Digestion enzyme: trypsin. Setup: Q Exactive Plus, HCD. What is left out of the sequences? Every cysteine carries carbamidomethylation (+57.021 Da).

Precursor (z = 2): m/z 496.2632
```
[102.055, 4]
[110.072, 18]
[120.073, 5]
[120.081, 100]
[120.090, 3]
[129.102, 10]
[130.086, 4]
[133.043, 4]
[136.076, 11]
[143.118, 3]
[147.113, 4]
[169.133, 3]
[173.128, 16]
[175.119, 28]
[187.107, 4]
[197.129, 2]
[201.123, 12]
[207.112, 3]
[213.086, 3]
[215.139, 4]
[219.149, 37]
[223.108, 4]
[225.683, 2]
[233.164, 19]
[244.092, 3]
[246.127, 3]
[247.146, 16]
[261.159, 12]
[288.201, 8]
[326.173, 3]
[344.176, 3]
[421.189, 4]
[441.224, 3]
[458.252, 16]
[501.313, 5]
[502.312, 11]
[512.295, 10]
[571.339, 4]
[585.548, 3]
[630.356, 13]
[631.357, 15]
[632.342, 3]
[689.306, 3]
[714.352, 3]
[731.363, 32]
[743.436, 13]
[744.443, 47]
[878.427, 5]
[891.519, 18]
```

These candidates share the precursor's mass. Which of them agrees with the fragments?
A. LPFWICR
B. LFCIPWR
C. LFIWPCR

Answer B: LFCIPWR. Totals of matched b and y ions: 2 for A, 7 for B and 4 for C.

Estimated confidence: confident
Peak identities:
* 120.081 = F immonium
* 133.043 = C(cam) immonium
* 175.119 = y1
* 233.164 = a2
* 261.159 = b2
* 344.176 = y2-NH3
* 421.189 = b3
* 441.224 = y3-NH3
* 458.252 = y3
* 571.339 = y4
* 714.352 = y5-NH3
* 731.363 = y5
* 878.427 = y6